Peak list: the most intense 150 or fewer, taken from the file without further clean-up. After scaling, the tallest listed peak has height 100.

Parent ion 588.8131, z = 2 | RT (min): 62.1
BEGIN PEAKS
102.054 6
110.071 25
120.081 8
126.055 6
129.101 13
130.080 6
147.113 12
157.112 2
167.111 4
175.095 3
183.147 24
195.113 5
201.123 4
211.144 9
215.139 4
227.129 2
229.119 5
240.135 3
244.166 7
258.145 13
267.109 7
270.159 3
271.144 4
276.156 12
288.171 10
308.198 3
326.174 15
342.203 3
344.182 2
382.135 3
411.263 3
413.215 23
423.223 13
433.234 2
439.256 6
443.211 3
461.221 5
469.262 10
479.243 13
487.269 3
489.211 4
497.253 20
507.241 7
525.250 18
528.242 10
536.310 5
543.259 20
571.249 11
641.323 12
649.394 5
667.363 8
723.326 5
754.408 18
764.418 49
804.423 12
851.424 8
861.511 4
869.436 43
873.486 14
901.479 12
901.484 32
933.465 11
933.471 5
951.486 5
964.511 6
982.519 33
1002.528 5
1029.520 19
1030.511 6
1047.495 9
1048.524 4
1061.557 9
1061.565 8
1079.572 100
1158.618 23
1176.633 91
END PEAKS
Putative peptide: PPLDILDHEK
Match confidence: 99%
Other possibilities: none in contention
Modifications: none | Calculated mass: 1175.6186 Da | Intensity explained: 63% | Observed mass: 1175.612 Da
Marked peaks: 147.113 (y1 +K), 276.156 (y2 +E), 413.215 (y3 +H), 528.242 (y4 +D), 641.323 (y5 +L), 754.408 (y6 +I), 869.436 (y7 +D), 982.519 (y8 +L), 1079.572 (y9 +P), 195.113 (b2 +PP), 308.198 (b3 +L), 423.223 (b4 +D), 536.310 (b5 +I), 649.394 (b6 +L), 764.418 (b7 +D), 901.479 (b8 +H), 129.101 (y1-H2O), 258.145 (y2-H2O), 851.424 (y7-H2O), 964.511 (y8-H2O), 1061.565 (y9-H2O), 873.486 (a8), 1176.633 (precursor), 183.147 (internal-PL-CO), 201.123 (internal-LD-CO), 211.144 (internal-PL), 229.119 (internal-LD), 267.109 (internal-HE), 342.203 (internal-LDI), 382.135 (internal-DHE), 439.256 (internal-PLDI), 667.363 (internal-PLDILD), 102.054 (immonium E), 110.071 (immonium H)

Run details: The protease used was trypsin.